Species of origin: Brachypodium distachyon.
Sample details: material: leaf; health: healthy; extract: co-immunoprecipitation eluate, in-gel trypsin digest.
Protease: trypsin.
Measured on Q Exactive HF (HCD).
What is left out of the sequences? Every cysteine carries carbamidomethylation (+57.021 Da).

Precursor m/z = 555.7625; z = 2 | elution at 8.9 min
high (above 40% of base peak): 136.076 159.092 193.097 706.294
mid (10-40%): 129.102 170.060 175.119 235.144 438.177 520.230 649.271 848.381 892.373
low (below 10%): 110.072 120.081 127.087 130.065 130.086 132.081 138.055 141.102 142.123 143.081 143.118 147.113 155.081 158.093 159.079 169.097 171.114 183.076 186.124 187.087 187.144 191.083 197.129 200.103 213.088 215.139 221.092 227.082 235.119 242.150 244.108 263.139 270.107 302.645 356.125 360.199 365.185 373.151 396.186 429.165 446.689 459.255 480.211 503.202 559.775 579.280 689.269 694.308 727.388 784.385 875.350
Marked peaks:
129.102	y1-H2O
130.086	y1-NH3
136.076	Y immonium
147.113	y1
235.144	a2
263.139	b2
270.107	internal-GPD
365.185	y3
396.186	y7++
480.211	y4
579.280	y5
694.308	y6
784.385	y8-CH4SO
848.381	y8
Best match: YVGPDVDAM[Oxidation]K
Match probability: 99%
PTMs: oxidation on M9; Formula: C48H75N11O17S; Calculated monoisotopic mass: 1109.5063 Da; Precursor error: +3.7 ppm; Measured neutral mass: 1109.510 Da
Probable co-eluting peptide: GYWGECGQR, charge 2, m/z 556.74; its peaks: y1 175.119, b2 221.092, y3 360.199, y4 520.230, y5 649.271, y6 706.294, y7 892.373